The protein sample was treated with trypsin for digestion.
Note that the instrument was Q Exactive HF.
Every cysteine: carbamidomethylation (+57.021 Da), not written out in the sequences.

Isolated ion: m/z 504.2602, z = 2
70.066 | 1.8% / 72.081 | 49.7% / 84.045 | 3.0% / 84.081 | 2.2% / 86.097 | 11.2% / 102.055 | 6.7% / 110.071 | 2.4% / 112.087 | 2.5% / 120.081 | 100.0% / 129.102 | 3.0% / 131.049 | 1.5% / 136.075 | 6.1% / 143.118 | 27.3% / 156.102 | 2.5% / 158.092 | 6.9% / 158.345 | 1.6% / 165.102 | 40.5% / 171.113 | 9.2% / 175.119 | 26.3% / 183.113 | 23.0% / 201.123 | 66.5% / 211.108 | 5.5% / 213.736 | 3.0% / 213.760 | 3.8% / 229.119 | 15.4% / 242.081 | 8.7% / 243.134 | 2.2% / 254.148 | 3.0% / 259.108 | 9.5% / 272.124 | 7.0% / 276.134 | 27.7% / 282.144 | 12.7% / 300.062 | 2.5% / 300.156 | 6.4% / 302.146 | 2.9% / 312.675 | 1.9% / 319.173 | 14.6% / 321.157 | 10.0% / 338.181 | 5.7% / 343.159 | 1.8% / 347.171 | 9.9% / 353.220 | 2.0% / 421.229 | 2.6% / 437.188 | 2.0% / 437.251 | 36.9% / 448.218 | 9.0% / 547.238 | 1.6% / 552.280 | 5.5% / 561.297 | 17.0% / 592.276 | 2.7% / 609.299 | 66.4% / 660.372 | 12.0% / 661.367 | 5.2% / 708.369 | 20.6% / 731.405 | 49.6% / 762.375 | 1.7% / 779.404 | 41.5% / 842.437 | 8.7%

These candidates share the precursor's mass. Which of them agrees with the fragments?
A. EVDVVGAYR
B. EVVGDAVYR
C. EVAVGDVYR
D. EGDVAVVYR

Candidate C.

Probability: 0.99
Peak labels: 72.08 (Imm-V); 84.05 (Imm-E-H2O); 102.06 (a1); 112.09 (Imm-R-NH3); 136.08 (Imm-Y); 143.12 (internal-VA-CO); 158.09 (y1-NH3); 171.11 (internal-VA); 175.12 (y1); 201.12 (a2); 211.11 (b2-H2O); 229.12 (b2); 272.12 (internal-VGD); 282.14 (b3-H2O); 300.16 (b3); 321.16 (y2-NH3); 338.18 (y2); 343.16 (internal-AVGD); 437.25 (y3); 552.28 (y4); 592.28 (y5-NH3); 609.30 (y5); 708.37 (y6); 762.38 (y7-NH3); 779.40 (y7)
Likely also present: FQAVLEGSR/2 at m/z 503.77, with 276.13 (b2); 319.17 (y3); 347.17 (b3); 448.22 (y4); 561.30 (y5); 660.37 (y6); 731.41 (y7)